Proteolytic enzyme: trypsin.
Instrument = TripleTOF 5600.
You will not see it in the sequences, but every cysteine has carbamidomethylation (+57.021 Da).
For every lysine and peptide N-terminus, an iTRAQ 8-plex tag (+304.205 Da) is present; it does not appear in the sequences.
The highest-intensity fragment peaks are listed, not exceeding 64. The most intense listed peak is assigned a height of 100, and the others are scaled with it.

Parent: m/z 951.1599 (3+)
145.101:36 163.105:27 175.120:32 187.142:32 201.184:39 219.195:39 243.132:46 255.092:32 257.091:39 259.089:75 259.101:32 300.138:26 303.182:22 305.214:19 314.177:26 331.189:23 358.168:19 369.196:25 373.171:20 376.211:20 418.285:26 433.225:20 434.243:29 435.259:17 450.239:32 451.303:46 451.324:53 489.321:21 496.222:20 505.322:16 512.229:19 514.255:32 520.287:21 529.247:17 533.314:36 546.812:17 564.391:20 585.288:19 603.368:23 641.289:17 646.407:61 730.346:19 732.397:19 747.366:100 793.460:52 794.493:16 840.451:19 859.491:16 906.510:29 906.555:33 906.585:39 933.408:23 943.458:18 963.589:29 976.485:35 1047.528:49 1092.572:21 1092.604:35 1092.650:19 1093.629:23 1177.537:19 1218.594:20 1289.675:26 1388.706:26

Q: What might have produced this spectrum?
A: EVLFLGELEEVLEATQPAEFQR
ID confidence: 99%

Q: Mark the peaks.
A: [(175.120, "y1"), (303.182, "y2"), (305.214, "whole tag"), (433.225, "y3-NH3"), (450.239, "y3"), (505.322, "a2"), (533.314, "b2"), (646.407, "b3"), (730.346, "y6-NH3"), (747.366, "y6"), (906.555, "b5"), (963.589, "b6"), (976.485, "y8"), (1047.528, "y9"), (1092.604, "b7"), (1388.706, "y12")]

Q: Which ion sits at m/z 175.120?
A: At m/z 175.120 the ion is y1, which denotes the last residue (R), charge 1+.